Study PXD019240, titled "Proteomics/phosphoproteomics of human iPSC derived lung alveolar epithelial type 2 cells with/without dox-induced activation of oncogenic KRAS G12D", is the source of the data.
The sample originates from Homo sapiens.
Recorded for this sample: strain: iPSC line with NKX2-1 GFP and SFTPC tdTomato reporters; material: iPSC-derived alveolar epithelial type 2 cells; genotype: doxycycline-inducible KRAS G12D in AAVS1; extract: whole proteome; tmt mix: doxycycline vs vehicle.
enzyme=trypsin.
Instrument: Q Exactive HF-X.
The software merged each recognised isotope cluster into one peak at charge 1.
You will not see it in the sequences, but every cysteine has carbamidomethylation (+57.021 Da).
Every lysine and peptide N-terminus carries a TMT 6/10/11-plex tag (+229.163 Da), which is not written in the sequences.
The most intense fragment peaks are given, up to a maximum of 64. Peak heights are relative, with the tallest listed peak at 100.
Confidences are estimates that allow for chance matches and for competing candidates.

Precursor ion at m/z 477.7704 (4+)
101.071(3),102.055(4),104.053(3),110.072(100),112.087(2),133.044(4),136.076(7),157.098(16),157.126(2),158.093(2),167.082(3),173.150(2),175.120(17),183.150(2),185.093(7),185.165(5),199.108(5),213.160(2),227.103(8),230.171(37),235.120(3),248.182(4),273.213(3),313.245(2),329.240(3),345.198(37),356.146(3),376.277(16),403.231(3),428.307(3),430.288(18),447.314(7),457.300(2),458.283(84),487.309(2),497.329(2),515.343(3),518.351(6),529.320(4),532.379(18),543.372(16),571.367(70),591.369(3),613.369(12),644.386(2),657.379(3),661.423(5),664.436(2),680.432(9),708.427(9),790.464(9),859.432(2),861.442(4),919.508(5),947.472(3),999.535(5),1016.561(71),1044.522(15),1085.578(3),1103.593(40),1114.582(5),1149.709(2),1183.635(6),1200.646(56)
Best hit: DLLHPSPEEEKR (high)
Mods: only the fixed ones | Chemical formula: C78[13C]8H140N20[15N]2O26 | Calculated mass: 1907.0518 Da | Precursor mass error: +0.4 ppm | Matched intensity: 82% | Backbone bonds with an ion: 11 of 11 | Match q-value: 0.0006 | Species: Homo sapiens | Observed mass: 1907.052 Da | Order not fixed by the main ion series: none
Interpreted peaks: {"y1+ +R": 175.120, "y2+ +K": 532.379, "y3+ +E": 661.423, "y4+ +E": 790.464, "y5+ +E": 919.508, "y6+ +P": 1016.561, "y7+ +S": 1103.593, "y8+ +P": 1200.646, "b1+ +D": 345.198, "b2+ +L": 458.283, "b3+ +L": 571.367, "b4+ +H": 708.427, "y1-NH3+": 158.093, "y6-NH3+": 999.535, "y7-H2O+": 1085.578, "a2+": 430.288, "a3+": 543.372, "a4+": 680.432, "int(PS-CO)": 157.098, "int(PS-H2O)": 167.082, "int(PS)": 185.093, "int(PE-CO)": 199.108, "int(PE)": 227.103, "int(HP)": 235.120, "int(PEE)": 356.146, "int(EK)": 487.309, "Imm-E": 102.055, "Imm-H": 110.072, "Imm-R-NH3": 112.087, "cleaved tag": 230.171}